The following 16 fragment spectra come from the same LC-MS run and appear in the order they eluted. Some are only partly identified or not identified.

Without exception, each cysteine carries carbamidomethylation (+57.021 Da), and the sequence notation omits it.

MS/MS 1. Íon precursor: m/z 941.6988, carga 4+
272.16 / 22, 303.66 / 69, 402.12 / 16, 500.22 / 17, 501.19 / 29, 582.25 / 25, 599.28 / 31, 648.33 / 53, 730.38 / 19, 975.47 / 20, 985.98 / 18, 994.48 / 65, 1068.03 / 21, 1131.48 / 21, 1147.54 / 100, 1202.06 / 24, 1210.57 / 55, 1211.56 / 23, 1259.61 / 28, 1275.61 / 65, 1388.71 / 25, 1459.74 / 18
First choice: GSSNATVLGDDNVIGNNFGSGNNVAIKGDNNVNSNSVK via the M+1 peak, 30%; alternatively GSSNATVLGDDN[Deamidated]VIGNNFGSGNNVAIKGDNNVNSNSVK, 30%; alternatively GSSN[Deamidated]ATVLGDDNVIGNNFGSGNNVAIKGDNNVNSNSVK, 15%; alternatively GSSNATVLGDDNVIGNN[Deamidated]FGSGNNVAIKGDNNVNSNSVK, 5%; alternatively anything else, 20%
Either deamidation, or the instrument picked a heavier isotope.
Ion assignments (first sequence):
y6	648.33
y9	975.47
y11	1147.54
y12	1275.61
y13	1388.71
y14	1459.74
y20 2+	994.48
y21 2+	1068.03
y24 2+	1210.57
b8	730.38
b12	1131.48
y20-NH3 2+	985.98
y24-NH3 2+	1202.06
b6-H2O	500.22
b6-NH3	501.19
b7-H2O	599.28
int(ATV)	272.16
int(GDDN)	402.12

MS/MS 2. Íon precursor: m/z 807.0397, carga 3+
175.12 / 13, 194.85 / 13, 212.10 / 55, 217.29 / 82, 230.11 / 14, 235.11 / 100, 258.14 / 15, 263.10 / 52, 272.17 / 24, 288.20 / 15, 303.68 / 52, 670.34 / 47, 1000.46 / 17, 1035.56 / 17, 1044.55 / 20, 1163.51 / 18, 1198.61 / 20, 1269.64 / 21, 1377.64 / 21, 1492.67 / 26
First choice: DFIADNHLDLTYSNEHFNPR via the M+1 peak, 70%; alternatively DFIADN[Deamidated]HLDLTYSNEHFNPR, 20%
Either deamidation, or the instrument picked a heavier isotope.
Ion assignments (first sequence):
y1	175.12
y2	272.17
y5	670.34
y8	1000.46
y9	1163.51
y11	1377.64
y12	1492.67
b2	263.10
a2	235.11
int(NP)	212.10

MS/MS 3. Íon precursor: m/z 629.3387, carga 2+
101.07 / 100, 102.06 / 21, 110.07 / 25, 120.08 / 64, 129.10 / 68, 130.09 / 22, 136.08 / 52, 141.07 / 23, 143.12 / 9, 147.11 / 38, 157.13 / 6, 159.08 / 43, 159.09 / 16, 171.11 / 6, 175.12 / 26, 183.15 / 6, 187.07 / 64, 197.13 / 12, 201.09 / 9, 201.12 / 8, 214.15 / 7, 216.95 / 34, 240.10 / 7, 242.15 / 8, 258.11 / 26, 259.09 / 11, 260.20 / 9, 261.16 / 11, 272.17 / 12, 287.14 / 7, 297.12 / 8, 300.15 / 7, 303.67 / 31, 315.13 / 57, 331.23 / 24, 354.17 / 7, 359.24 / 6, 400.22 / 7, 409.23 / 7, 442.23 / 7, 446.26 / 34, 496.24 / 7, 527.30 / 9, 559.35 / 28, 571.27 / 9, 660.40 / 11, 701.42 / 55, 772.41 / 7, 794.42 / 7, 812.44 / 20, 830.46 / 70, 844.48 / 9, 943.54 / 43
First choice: GEQLEAAIN[Deamidated]ALK, 99%
Molecular formula: C54H92N14O20; Precursor mass error: +1.3 ppm; Bond coverage: 9 of 11
Ion assignments:
y1	147.11
y2	260.20
y3	331.23
y4	446.26
y5	559.35
y7	701.42
y8	830.46
y9	943.54
b2	187.07
b3	315.13
y1-H2O	129.10
y1-NH3	130.09
y8-H2O	812.44
y10-H2O 2+	527.30
b3-H2O	297.12
b8-H2O	794.42
a2	159.08
a3	287.14
int(EA)	201.09
int(QL-CO)	214.15
int(EQ-H2O)	240.10
int(QL)	242.15
int(EQ)	258.11
int(AIN[Deamidated])	300.15
int(QLEA)	442.23
imm(Q)	101.07
imm(E)	102.06

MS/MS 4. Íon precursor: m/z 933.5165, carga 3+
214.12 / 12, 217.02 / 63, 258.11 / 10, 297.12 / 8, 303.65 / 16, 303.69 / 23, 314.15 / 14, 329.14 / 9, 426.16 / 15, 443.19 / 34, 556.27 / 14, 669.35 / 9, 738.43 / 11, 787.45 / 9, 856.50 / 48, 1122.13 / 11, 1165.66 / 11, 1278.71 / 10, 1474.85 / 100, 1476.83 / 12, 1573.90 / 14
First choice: NAQEILENVNVVPVLTAHPTQVQRK via the M+1 peak, 65%; alternatively NAQEILEN[Deamidated]VNVVPVLTAHPTQVQRK, 15%; alternatively NAQEILENVN[Deamidated]VVPVLTAHPTQVQRK, 10%
Either deamidation, or the instrument picked a heavier isotope.
Ion assignments (first sequence):
y7	856.50
y10	1165.66
y11	1278.71
y13	1474.85
y14	1573.90
y14 2+	787.45
b3	314.15
b4	443.19
b5	556.27
b6	669.35
b3-NH3	297.12
b4-NH3	426.16
int(NV)	214.12
int(QE)	258.11
int(AQE)	329.14

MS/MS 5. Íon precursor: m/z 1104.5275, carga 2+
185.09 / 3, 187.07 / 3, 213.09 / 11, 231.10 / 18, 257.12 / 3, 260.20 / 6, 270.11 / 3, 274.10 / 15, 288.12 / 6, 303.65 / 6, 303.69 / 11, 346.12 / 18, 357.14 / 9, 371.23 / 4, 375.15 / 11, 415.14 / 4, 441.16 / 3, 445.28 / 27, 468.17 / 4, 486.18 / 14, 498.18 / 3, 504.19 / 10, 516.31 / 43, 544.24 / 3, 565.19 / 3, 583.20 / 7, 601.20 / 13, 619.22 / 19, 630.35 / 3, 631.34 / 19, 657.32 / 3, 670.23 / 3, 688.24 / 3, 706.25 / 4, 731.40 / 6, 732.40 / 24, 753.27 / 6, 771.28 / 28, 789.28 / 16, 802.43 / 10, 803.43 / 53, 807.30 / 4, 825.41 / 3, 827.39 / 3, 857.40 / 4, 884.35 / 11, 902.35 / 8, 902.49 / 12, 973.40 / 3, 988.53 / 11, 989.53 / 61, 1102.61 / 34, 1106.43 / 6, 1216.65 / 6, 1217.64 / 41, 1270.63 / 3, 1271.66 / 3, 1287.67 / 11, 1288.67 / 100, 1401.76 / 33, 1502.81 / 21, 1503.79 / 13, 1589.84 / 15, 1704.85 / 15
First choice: SGETEDSTIADISVATN[Deamidated]AGQIK, 99%
Molecular formula: C90H150N24O40; Precursor mass error: -1.7 ppm; Bond coverage: 17 of 21
Ion assignments:
y2	260.20
y4	445.28
y5	516.31
y6	631.34
y7	732.40
y8	803.43
y9	902.49
y10	989.53
y11	1102.61
y12	1217.64
y13	1288.67
y14	1401.76
y15	1502.81
y16	1589.84
y17	1704.85
b3	274.10
b4	375.15
b5	504.19
b6	619.22
b7	706.25
b8	807.30
b11	1106.43
y3-NH3	371.23
y13-NH3	1271.66
b4-H2O	357.14
b5-H2O	486.18
b6-H2O	601.20
b7-H2O	688.24
b8-H2O	789.28
b10-H2O	973.40
int(GE)	187.07
int(ET-H2O)	213.09
int(ET)	231.10
int(AGQ)	257.12
int(GET-H2O)	270.11
int(GET)	288.12
int(TED)	346.12

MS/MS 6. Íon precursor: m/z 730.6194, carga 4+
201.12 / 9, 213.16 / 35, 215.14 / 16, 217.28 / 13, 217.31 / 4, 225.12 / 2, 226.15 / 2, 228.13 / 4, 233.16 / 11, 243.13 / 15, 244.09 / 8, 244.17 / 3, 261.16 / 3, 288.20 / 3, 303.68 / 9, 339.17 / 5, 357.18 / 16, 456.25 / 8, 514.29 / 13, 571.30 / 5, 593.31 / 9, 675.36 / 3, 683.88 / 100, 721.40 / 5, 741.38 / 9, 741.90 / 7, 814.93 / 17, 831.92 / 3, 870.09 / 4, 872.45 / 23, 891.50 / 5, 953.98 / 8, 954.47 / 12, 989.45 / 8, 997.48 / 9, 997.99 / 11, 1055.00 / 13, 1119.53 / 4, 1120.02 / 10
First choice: LVIENLEDSYN[Deamidated]FDPKNPTLRGEQAR, 90%
Molecular formula: C127H199N35O44; Precursor mass error: +2.6 ppm; Bond coverage: 11 of 24
Ion assignments:
y9 2+	514.29
y10 2+	571.30
y12 2+	683.88
y12 3+	456.25
y13 2+	741.38
y14 2+	814.93
y15 2+	872.45
y16 2+	953.98
y17 2+	997.48
y18 2+	1055.00
y19 2+	1119.53
b2	213.16
y12-NH3 2+	675.36
int(TL)	215.14
int(IE-H2O)	225.12
int(PK)	226.15
int(NL)	228.13
int(IE)	243.13
int(EN)	244.09
int(IEN-H2O)	339.17
int(IEN)	357.18
y16 2+ iso1	954.47
y19 2+ iso1	1120.02

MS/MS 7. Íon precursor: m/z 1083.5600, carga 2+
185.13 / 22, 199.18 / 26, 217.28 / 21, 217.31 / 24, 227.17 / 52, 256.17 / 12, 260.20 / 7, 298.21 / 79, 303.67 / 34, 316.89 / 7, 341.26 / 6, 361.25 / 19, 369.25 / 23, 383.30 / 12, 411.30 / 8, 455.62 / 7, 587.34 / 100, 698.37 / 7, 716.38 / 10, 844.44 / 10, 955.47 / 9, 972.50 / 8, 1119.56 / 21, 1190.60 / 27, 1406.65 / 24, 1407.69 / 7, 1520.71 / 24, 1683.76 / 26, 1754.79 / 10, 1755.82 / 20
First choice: LIALAYNSEAFQQEPETLK via the M+1 peak, 99%
Molecular formula: C98H153N23O32; Bond coverage: 14 of 18
Ion assignments:
y2	260.20
y3	361.25
y5	587.34
y6	716.38
y7	844.44
y8	972.50
y9	1119.56
y10	1190.60
y12	1406.65
y13	1520.71
y14	1683.76
y15	1754.79
b2	227.17
b3	298.21
b4	411.30
y6-H2O	698.37
y8-NH3	955.47
a2	199.18
a4	383.30
int(IA)	185.13
int(ALA)	256.17
int(IALA)	369.25

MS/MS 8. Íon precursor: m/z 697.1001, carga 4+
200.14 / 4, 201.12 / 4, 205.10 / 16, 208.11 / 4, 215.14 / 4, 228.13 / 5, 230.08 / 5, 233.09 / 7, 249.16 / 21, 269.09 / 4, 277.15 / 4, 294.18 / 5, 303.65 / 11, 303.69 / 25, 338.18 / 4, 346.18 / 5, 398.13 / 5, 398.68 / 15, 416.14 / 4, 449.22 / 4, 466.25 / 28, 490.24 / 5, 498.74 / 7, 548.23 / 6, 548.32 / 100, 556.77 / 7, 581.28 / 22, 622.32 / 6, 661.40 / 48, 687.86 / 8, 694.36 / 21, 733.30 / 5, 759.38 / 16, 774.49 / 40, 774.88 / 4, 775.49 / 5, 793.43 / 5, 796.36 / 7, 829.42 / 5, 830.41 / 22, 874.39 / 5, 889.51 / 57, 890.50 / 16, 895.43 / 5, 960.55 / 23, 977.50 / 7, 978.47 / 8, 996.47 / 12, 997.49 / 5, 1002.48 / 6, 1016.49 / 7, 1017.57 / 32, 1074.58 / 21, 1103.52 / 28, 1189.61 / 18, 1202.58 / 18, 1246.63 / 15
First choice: KAQHSEDVTIQTMLVSWAHAEQFK via the M+1 peak, 90%
Molecular formula: C123H190N34O38S; Bond coverage: 11 of 23
Ion assignments:
y2	294.18
y5	622.32
y6	759.38
y7	830.41
y8	1016.49
y9	1103.52
y10	1202.58
b2	200.14
b7	796.36
b7 2+	398.68
b8	895.43
b9	996.47
b9 2+	498.74
y2-NH3	277.15
y14-H2O 2+	829.42
b9-H2O	978.47
b9-NH3 2+	490.24
int(TML)	346.18

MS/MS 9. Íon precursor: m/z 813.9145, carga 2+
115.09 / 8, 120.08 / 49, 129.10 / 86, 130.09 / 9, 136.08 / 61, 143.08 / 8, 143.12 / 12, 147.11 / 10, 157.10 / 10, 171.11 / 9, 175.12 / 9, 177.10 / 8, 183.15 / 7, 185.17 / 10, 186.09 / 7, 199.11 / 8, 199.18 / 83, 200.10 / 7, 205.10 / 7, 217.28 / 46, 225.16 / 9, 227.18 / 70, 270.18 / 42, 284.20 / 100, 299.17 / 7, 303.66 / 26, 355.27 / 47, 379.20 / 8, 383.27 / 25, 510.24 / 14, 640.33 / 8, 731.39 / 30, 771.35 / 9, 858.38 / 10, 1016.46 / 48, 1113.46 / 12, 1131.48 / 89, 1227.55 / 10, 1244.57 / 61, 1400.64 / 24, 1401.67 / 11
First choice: ILGVLN[Deamidated]GTSNFMMTK, 99%
Molecular formula: C71H119N17O22S2; Precursor mass error: -0.8 ppm; Bond coverage: 10 of 14
Ion assignments:
y1	147.11
y3	379.20
y4	510.24
y6	771.35
y7	858.38
y9	1016.46
y10	1131.48
y11	1244.57
y13	1400.64
b2	227.18
b3	284.20
b4	383.27
y1-H2O	129.10
y1-NH3	130.09
y10-H2O	1113.46
y11-NH3	1227.55
a2	199.18
a4	355.27
int(LG-CO)	143.12
int(GV)	157.10
int(LG)	171.11
int(LGV)	270.18
imm(F)	120.08

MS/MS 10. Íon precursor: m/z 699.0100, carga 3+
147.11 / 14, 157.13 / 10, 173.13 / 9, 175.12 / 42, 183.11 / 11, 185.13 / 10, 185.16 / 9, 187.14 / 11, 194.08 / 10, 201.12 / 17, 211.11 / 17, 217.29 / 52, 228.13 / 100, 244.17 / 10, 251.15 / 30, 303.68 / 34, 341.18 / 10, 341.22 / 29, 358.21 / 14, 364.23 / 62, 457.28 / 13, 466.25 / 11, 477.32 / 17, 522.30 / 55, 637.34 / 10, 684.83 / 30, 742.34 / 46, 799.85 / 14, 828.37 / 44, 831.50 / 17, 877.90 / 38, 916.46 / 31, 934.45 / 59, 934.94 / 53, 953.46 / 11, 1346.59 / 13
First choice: VQLVGDDFFVTNTDYLAR with a sodium ion in place of a proton (+21.982 Da); the site is not settled, 90%
Ion assignments:
y1	175.12
y4	522.30
y5	637.34
y8	953.46
y12 2+	742.34
y13 2+	799.85
y14 2+	828.37
y15 2+	877.90
y16 2+	934.45
b2	228.13
b3	341.22
b2-NH3	211.11
int(LA-CO)	157.13
int(VT-CO)	173.13
int(VT-H2O)	183.11
int(LA)	185.13
int(VT)	201.12

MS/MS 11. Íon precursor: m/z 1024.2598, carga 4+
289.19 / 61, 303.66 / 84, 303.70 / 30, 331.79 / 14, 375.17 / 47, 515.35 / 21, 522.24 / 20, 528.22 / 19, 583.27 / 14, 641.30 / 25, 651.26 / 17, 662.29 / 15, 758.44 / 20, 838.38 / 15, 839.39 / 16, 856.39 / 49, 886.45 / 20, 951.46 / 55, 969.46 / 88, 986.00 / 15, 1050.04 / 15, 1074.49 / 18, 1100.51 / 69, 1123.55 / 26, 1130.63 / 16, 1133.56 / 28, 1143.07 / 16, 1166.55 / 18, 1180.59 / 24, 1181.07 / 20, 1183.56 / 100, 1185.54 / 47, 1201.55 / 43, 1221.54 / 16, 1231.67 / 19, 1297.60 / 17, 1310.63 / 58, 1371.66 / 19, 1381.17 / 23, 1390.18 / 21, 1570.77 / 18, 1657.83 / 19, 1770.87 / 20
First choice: ENFHLNTLMTIGTPYNFEVVNSSN[Deamidated]HTQMLQDLIAAK via the M+2 peak, 65%; alternatively ENFHLNTLMTIGTPYN[Deamidated]FEVVNSSNHTQMLQDLIAAK via the M+2 peak, 10%; alternatively ENFHLNTLMTIGTPYNFEVVN[Deamidated]SSNHTQMLQDLIAAK via the M+2 peak, 10%; alternatively anything else, 15%
Ion assignments (first sequence):
y3	289.19
y5	515.35
y7	758.44
y10	1130.63
y11	1231.67
y14	1570.77
y15	1657.83
y16 2+	886.45
y19 2+	1050.04
y20 2+	1123.55
y21 2+	1180.59
y23 2+	1310.63
b4	528.22
b5	641.30
b7	856.39
b8	969.46
b9	1100.51
b10	1201.55
b12	1371.66
b28 3+	1074.49
y25-NH3 2+	1381.17
b7-H2O	838.38
b8-H2O	951.46
b10-H2O	1183.56
b11-NH3	1297.60
int(PYN)	375.17
b7-H2O iso1	839.39

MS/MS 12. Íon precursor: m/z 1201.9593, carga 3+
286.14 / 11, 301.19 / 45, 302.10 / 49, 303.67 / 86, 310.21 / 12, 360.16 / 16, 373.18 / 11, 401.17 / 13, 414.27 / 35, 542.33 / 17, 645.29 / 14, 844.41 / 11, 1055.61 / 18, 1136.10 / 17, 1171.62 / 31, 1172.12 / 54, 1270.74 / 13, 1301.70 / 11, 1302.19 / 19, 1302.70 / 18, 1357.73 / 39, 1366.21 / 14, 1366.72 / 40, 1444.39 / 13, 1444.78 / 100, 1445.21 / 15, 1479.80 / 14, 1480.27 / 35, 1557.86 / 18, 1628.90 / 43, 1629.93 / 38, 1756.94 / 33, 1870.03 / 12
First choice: MIDEGVAGVEFIAANTDIQALSSSKAETVIQLGPK via the M+1 peak, 85%; alternatively anything else, 15%
Molecular formula: C157H260N40O54S; Bond coverage: 15 of 34
Ion assignments:
y3	301.19
y4	414.27
y5	542.33
y10	1055.61
y12	1270.74
y14	1444.78
y15	1557.86
y16	1628.90
y18	1870.03
y22 2+	1136.10
y23 2+	1171.62
y25 2+	1301.70
y26 2+	1366.21
y29 2+	1479.80
b3	360.16
b6	645.29
y26-NH3 2+	1357.73
int(EGV)	286.14
int(DEG)	302.10
int(DEGV)	401.17
y23 2+ iso1	1172.12
y26 2+ iso1	1366.72

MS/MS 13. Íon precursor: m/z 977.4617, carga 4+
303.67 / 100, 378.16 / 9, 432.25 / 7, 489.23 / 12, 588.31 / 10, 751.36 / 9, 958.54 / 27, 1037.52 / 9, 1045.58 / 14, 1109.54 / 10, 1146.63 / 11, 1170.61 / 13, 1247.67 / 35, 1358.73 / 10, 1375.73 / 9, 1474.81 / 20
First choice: TMGDDWNLFDGDSN[Deamidated]PLYDVYIVQTTSPSEVKTVAK, 25%; alternatively TMGDDWN[Deamidated]LFDGDSNPLYDVYIVQTTSPSEVKTVAK, 25%; alternatively TMGDDWNLFDGDSNPLYDVYIVQTTSPSEVKTVAK via the M+1 peak, 10%; alternatively anything else, 40%
Either deamidation, or the instrument picked a heavier isotope.
Ion assignments (first sequence):
y9	958.54
y10	1045.58
y11	1146.63
y12	1247.67
y13	1375.73
y14	1474.81
y13-NH3	1358.73
int(YDV)	378.16
int(PLYDVY)	751.36

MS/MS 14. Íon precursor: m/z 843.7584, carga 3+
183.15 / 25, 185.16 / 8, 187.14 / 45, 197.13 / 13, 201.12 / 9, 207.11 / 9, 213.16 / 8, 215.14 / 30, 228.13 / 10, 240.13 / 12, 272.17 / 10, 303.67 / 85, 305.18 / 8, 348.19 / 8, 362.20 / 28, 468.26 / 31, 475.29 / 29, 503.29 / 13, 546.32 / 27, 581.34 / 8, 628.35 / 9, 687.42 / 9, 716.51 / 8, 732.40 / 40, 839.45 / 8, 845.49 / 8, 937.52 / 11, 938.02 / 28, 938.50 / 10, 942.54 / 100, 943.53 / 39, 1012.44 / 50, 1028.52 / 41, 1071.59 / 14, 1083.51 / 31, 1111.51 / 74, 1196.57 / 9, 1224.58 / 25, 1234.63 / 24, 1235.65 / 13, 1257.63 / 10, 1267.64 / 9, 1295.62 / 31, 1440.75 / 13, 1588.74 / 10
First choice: GLSAEQVSSMVIAYEPIWAIGTGK plus a sodium ion in place of a proton (+21.982 Da), site not determined, 90%
Ion assignments:
y3	305.18
y4	362.20
y5	475.29
y6	546.32
y7	732.40
y8	845.49
y9	942.54
y10	1071.59
y11	1234.63
b10	1012.44
b11	1111.51
b12	1224.58
b13	1295.62
b3-H2O	240.13
a11	1083.51
a13	1267.64
int(VI-CO)	185.16
int(LS)	201.12
int(VI)	213.16
int(QV)	228.13
int(IAY)	348.19
int(PIWA)	468.26
int(PIWAI)	581.34

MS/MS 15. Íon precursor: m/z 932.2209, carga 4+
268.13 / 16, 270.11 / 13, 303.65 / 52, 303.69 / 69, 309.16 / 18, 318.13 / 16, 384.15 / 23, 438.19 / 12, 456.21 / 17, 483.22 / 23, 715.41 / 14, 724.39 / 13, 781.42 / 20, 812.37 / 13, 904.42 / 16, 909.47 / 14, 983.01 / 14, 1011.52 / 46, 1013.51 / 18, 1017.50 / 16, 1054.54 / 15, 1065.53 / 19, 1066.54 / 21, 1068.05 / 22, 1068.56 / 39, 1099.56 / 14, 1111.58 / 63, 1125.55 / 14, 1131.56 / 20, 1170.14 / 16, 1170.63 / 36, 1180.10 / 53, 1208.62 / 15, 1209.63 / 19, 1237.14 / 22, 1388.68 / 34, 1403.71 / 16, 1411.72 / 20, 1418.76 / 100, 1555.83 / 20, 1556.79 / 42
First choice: GIYPTSANFSTDLHSLGQFIQ[Deamidated]EGNRNLFETVIR, 35%; alternatively GIYPTSANFSTDLHSLGQ[Deamidated]FIQEGNRNLFETVIR, 30%; alternatively GIYPTSANFSTDLHSLGQFIQEGNRN[Deamidated]LFETVIR, 10%; alternatively GIYPTSANFSTDLHSLGQFIQEGN[Deamidated]RNLFETVIR, 10%; alternatively anything else, 15%
These differ only in where the modification sits.
Ion assignments (first sequence):
y12 2+	724.39
y16 2+	983.01
y17 2+	1011.52
y18 2+	1068.05
y19 2+	1111.58
y20 2+	1180.10
y28 3+	1065.53
y30 3+	1131.56
b20-H2O 2+	1066.54
y18 2+ iso1	1068.56

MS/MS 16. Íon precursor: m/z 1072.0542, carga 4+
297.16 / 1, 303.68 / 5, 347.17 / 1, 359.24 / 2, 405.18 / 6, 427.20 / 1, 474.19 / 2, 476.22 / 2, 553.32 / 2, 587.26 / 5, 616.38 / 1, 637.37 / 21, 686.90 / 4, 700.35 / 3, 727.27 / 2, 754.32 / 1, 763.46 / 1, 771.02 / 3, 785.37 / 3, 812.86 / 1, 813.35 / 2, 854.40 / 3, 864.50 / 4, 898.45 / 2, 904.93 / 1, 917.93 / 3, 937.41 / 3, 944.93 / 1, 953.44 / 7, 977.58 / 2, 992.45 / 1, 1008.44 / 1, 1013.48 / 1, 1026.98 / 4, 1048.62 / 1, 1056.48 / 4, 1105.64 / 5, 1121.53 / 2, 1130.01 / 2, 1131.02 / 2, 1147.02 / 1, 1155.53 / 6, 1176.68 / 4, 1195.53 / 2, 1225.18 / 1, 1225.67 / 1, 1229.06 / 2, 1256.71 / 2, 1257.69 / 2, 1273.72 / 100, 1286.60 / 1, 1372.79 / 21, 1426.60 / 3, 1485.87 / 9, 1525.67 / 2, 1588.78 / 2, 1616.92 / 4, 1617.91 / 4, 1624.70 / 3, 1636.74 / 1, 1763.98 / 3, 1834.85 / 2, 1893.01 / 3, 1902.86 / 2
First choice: VLPTPMMNIINGGSHSDAPIAFQEFM[Oxidation]IVPAGAPTFKEALR via the M+1 peak, 35%; alternatively VLPTPMMNIIN[Deamidated]GGSHSDAPIAFQEFM[Oxidation]IVPAGAPTFKEALR, 10%; alternatively VLPTPMM[Oxidation]NIINGGSHSDAPIAFQEFMIVPAGAPTFKEALR via the M+1 peak, 5%; alternatively VLPTPM[Oxidation]MNIINGGSHSDAPIAFQEFMIVPAGAPTFKEALR via the M+1 peak, 5%; alternatively anything else, 45%
Ion assignments (first sequence):
y3	359.24
y5	616.38
y6	763.46
y7	864.50
y12	1257.69
y15	1616.92
y16	1763.98
y17	1893.01
y22 2+	1225.18

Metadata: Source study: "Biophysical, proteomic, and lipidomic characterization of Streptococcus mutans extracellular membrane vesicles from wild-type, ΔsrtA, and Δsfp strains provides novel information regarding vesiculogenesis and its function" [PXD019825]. This sample is of Streptococcus mutans serotype C origin. The sample: material: cytoplasmic membrane; medium: Terleckyj defined medium; genotype: wild type. Digestion protease: trypsin. Measured on Q Exactive HF.